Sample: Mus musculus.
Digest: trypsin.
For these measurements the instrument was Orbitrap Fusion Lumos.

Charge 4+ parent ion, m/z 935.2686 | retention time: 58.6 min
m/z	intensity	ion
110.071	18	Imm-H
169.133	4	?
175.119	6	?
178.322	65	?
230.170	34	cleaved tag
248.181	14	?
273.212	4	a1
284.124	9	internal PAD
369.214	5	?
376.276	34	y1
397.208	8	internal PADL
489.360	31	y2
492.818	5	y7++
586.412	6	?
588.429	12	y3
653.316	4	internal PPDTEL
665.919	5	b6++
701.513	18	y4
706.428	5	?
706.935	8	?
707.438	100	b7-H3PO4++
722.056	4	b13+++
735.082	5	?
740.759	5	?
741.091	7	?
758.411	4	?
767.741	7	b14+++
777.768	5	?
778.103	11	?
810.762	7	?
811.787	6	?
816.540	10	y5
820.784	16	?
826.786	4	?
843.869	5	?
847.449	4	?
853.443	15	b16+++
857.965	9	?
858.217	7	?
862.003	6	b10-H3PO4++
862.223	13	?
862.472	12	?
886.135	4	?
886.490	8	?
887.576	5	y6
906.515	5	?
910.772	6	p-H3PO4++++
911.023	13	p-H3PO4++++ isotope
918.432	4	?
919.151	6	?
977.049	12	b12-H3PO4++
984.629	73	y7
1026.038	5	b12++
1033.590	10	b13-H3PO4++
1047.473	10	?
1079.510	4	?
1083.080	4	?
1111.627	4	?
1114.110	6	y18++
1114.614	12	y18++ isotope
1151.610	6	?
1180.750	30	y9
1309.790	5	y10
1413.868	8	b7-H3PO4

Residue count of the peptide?
The peptide is 25 residues long.

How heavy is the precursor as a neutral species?
3737.045 Da, where the mass equals 4 times (m/z − 1.00728).

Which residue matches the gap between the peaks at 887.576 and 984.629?
Observed 97.053, residue mass 97.053, matched to proline (P).

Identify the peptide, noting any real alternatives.
[TMT6plex]-AEK[TMT6plex]GEK[TMT6plex]T[Phospho]PPDTELHQEPVPADLVLK[TMT6plex]
Match probability: 99%

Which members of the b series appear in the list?
b6, b12, b13, b14 and b16.

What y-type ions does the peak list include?
y1, y2, y3, y4, y5, y6, y7, y9, y10 and y18.

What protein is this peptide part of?
FYVE and coiled-coil domain-containing protein 1 (Fyco1, Q8VDC1), residues 366 to 390.

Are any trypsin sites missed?
The chain stayed uncut after K3 and K6, which makes 2.